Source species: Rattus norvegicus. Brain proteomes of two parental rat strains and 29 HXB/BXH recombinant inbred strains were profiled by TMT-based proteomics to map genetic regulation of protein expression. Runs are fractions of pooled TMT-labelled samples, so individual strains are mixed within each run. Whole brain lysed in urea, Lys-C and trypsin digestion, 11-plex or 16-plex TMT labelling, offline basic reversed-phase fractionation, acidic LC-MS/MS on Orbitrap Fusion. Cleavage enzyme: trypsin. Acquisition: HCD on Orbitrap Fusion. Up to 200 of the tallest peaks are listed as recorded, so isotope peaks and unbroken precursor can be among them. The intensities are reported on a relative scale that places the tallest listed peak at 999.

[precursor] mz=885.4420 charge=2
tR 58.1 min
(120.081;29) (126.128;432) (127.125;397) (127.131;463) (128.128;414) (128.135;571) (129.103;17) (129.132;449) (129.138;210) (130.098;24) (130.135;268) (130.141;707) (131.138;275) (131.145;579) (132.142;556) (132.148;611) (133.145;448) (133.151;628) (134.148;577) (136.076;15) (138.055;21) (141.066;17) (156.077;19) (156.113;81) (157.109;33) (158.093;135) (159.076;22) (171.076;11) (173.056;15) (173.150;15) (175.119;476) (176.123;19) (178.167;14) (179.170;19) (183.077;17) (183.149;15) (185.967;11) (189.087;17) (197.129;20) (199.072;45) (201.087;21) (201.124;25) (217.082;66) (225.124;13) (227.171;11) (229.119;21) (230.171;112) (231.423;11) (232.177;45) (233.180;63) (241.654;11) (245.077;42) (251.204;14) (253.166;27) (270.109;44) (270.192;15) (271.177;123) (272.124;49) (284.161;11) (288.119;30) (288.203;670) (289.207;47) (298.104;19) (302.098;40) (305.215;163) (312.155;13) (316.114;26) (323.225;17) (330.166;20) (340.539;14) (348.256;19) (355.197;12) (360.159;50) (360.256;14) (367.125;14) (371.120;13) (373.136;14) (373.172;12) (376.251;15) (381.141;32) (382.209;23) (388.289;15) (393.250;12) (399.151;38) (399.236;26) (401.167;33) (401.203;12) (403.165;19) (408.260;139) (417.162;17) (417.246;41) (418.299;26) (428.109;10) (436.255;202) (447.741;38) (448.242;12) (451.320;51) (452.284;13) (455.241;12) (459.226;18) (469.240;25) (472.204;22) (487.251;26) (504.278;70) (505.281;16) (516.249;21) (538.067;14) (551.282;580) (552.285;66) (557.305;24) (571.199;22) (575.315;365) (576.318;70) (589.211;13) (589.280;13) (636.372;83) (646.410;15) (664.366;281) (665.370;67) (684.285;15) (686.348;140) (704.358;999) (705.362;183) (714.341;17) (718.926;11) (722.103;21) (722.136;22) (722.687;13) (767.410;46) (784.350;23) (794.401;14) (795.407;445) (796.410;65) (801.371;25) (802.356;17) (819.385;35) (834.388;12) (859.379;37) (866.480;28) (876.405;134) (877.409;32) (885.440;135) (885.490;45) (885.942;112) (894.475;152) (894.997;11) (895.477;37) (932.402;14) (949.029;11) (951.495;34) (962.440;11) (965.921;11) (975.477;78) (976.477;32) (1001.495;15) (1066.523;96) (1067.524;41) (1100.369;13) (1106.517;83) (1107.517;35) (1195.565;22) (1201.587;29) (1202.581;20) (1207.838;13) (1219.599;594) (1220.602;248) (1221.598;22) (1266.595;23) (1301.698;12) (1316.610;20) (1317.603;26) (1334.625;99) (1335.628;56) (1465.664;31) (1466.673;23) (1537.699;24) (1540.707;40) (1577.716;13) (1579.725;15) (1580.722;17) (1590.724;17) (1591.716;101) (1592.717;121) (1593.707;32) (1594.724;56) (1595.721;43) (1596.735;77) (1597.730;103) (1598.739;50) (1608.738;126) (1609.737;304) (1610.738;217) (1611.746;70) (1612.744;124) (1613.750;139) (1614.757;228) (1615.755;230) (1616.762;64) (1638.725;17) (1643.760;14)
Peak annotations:
175.119  y1 +R
288.203  y2 +L
417.246  y3 +E
504.278  y4 +S
575.315  y5 +A
704.358  y6 +E
819.385  y7 +D
876.405  y8 +G
975.477  y9 +V
1106.517  y10 +M
1219.599  y11 +L
1334.625  y12 +D
436.255  b1 +(tmtpro)-M
551.282  b2 +D
664.366  b3 +L
795.407  b4 +M
894.475  b5 +V
951.495  b6 +G
1066.523  b7 +D
1195.565  b8 +E
1266.595  b9 +A
157.109  y1-H2O
158.093  y1-NH3
270.192  y2-H2O
271.177  y2-NH3
399.236  y3-H2O
487.251  y4-NH3
557.305  y5-H2O
686.348  y6-H2O
801.371  y7-H2O
802.356  y7-NH3
859.379  y8-NH3
1201.587  y11-H2O
1316.610  y12-H2O
1317.603  y12-NH3
408.260  a1
636.372  a3
767.410  a4
866.480  a5
885.440  prec++
141.066  internal AS-H2O
159.076  internal AS
173.056  internal GD
183.077  internal EA-H2O
189.087  internal SE-CO
199.072  internal SE-H2O
201.087  internal EA
201.124  internal DL-CO
217.082  internal SE
229.119  internal DL
245.077  internal DE
270.109  internal EAS-H2O
272.124  internal VGD
288.119  internal EAS
298.104  internal DEA-H2O
302.098  internal GDE
312.155  internal SEL-H2O
316.114  internal DEA
330.166  internal SEL
360.159  internal DLM
373.136  internal GDEA
401.167  internal VGDE
401.203  internal ASEL
403.165  internal MVGD
417.162  internal EASE
459.226  internal DLMV
305.215  cleaved tag
126.128  reporter ion
127.125  reporter ion
127.131  reporter ion
128.128  reporter ion
128.135  reporter ion
129.132  reporter ion
129.138  reporter ion
130.135  reporter ion
130.141  reporter ion
131.138  reporter ion
131.145  reporter ion
132.142  reporter ion
132.148  reporter ion
133.145  reporter ion
133.151  reporter ion
134.148  reporter ion
176.123  y1 isotope
289.207  y2 isotope
505.281  y4 isotope
552.285  b2 isotope
576.318  y5 isotope
665.370  b3 isotope
705.362  y6 isotope
796.410  b4 isotope
877.409  y8 isotope
885.942  prec++ isotope
895.477  b5 isotope
976.477  y9 isotope
1067.524  b7 isotope
1107.517  y10 isotope
1202.581  y11-H2O isotope
1220.602  y11 isotope
1221.598  y11 2nd isotope
1335.628  y12 isotope
Best hit: (tmtpro)-MDLMVGDEASELR, 0.99
Elemental formula: C67[13C]7H125N17[15N]2O26S2
Error: +1.9 ppm
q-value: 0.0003
Protein's organism: Rattus norvegicus
Observed mass: 1768.869 Da